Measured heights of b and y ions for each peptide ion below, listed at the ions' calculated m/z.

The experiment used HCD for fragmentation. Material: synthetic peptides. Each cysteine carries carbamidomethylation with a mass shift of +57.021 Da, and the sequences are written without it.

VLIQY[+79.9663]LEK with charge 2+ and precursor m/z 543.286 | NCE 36
147.113	15	y1
213.160	78	b2
276.155	11	y2
326.244	3	b3
380.667	2	y5++
389.239	19	y3
437.210	11	y6++
632.269	66	y4
697.332	1	b5
760.328	50	y5
873.412	100	y6
986.496	19	y7

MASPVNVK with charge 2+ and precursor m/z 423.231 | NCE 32
147.113	21	y1
203.085	83	b2
246.181	13	y2
278.676	56	y5++
290.117	24	b3
322.192	10	y6++
360.224	69	y3
459.293	28	y4
556.345	100	y5
643.377	97	y6
714.414	63	y7

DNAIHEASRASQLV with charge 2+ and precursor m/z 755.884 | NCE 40
118.086	2	y1
230.077	100	b2
231.170	3	y2
301.114	48	b3
414.198	2	b4
533.257	1	b10++
549.289	6	y10++
551.257	5	b5
673.399	1	y6
680.300	3	b6
697.345	1	b13++
760.431	5	y7
831.468	22	y8
960.511	29	y9
1097.570	26	y10
1210.654	3	y11

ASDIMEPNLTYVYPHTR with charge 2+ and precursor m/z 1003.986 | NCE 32
159.076	2	b2
175.119	5	y1
274.103	38	b3
276.167	4	y2
387.187	19	b4
413.226	3	y3
510.278	46	y4
518.228	9	b5
647.271	6	b6
673.342	27	y5
680.854	9	y11++
772.410	11	y6
935.473	19	y7
971.450	1	b9
1036.521	23	y8
1149.605	8	y9
1263.648	6	y10
1360.701	100	y11
1489.743	17	y12
1620.784	11	y13

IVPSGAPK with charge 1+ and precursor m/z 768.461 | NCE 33
147.113	4	y1
213.160	4	b2
244.166	57	y2
315.203	6	y3
372.224	7	y4
454.266	1	b5
459.256	5	y5
525.303	12	b6
556.309	100	y6
655.377	6	y7

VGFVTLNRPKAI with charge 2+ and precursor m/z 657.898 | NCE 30
132.102	4	y1
157.097	5	b2
203.139	11	y2
304.166	53	b3
403.234	10	b4
428.287	11	y4
456.785	8	y8++
504.282	4	b5
506.319	21	y9++
556.832	7	b10++
579.853	22	y10++
592.351	25	b11++
608.364	36	y11++
698.431	28	y6
811.515	36	y7
887.510	13	b8
912.562	100	y8
1011.631	26	y9
1158.699	6	y10
1215.721	7	y11

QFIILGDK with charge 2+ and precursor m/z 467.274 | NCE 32
147.113	30	y1
262.140	19	y2
276.134	8	b2
319.161	70	y3
389.218	4	b3
432.245	100	y4
545.329	74	y5
658.413	49	y6
787.435	2	b7
805.482	9	y7

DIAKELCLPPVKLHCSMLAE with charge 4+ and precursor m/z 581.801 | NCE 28
148.060	100	y1
219.098	32	y2
229.118	34	b2
300.155	8	b3
415.707	11	b7++
472.250	6	b8++
520.776	8	b9++
557.293	4	b5
569.302	4	b10++
592.316	6	b15+++
618.836	9	b11++
621.327	23	b16+++
642.826	2	y11++
665.007	19	b17+++
670.377	6	b6
691.352	34	y12++
699.362	17	y18+++
702.702	11	b18+++
726.381	9	b19+++
747.894	2	y13++
830.408	21	b7
943.492	21	b8
997.007	4	b17++
1137.597	6	b10

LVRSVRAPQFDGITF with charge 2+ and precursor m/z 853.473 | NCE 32
166.086	2	y1
213.160	1	b2
267.134	8	y2
369.261	3	b3
504.309	1	b9++
577.843	2	b10++
635.357	100	b11++
663.867	4	b12++
711.462	2	b6
720.410	5	b13++
770.933	5	b14++
782.500	2	b7
924.446	2	y8
995.483	1	y9
1337.685	3	y12

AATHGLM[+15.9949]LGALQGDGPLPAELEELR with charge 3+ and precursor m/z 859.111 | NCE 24
175.119	4	y1
288.203	6	y2
381.188	1	b4
417.246	5	y3
434.721	9	b9++
470.239	20	b10++
478.756	58	y8++
526.781	11	b11++
535.298	4	y9++
546.288	7	y4
551.294	4	b6
583.824	16	y10++
590.811	10	b12++
612.335	14	y11++
619.322	8	b13++
659.372	8	y5
669.849	2	y12++
676.835	7	b14++
698.359	8	y13++
705.346	17	b15++
753.872	14	b16++
762.389	10	y14++
788.415	11	y6
810.414	11	b17++
811.413	11	b8
818.931	4	y15++
858.941	3	b18++
859.452	13	y7
868.435	7	b9
939.472	32	b10
956.505	100	y8
958.980	1	b20++
1052.556	18	b11
1069.589	4	y9
1166.642	17	y10
1180.614	10	b12
1223.663	12	y11
1237.636	2	b13
1338.690	5	y12
1352.663	8	b14
1395.711	16	y13
1409.684	10	b15
1506.737	2	b16
1523.770	3	y14
1619.821	5	b17

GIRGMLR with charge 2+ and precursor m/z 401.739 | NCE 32
171.113	19	b2
175.119	90	y1
288.203	6	y2
316.687	10	y5++
327.214	13	b3
373.229	3	y6++
419.243	10	y3
476.265	100	y4
515.276	52	b5
628.360	45	b6